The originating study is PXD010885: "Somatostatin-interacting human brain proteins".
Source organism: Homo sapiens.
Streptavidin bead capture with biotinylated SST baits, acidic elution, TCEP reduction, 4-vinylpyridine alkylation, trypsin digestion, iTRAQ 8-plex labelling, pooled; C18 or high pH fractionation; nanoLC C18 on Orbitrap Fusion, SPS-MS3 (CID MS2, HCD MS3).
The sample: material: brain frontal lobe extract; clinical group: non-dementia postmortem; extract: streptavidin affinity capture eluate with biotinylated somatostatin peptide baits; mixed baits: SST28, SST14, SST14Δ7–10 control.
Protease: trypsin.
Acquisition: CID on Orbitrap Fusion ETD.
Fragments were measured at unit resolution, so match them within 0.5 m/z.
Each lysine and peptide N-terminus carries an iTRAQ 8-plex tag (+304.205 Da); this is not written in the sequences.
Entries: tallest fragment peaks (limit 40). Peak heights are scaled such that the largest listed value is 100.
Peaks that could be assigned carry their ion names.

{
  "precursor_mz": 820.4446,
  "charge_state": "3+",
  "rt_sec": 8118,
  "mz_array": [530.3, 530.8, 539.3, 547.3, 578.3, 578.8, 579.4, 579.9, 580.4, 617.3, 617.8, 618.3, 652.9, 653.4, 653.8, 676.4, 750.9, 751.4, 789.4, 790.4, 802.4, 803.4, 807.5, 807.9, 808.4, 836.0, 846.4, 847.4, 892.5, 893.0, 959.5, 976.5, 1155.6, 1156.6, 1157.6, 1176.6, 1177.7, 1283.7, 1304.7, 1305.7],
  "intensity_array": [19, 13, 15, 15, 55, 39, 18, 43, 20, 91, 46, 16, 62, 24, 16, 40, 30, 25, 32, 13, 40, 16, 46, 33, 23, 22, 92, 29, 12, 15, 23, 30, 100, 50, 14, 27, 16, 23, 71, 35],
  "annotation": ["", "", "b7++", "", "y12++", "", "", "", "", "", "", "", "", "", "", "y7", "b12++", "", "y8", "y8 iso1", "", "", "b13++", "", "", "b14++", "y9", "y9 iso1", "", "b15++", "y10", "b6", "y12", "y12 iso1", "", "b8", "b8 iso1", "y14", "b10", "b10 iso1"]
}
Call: IMDQAITVGAPVIGLNDSGGAR (confidence 90%)
Mods: only the fixed ones; Calculated monoisotopic mass: 2458.3157 Da; Explained intensity: 57%; Protein: Propionyl-CoA carboxylase beta chain, mitochondrial (PCCB, P05166); Protein's organism: Homo sapiens; Observed mass: 2458.312 Da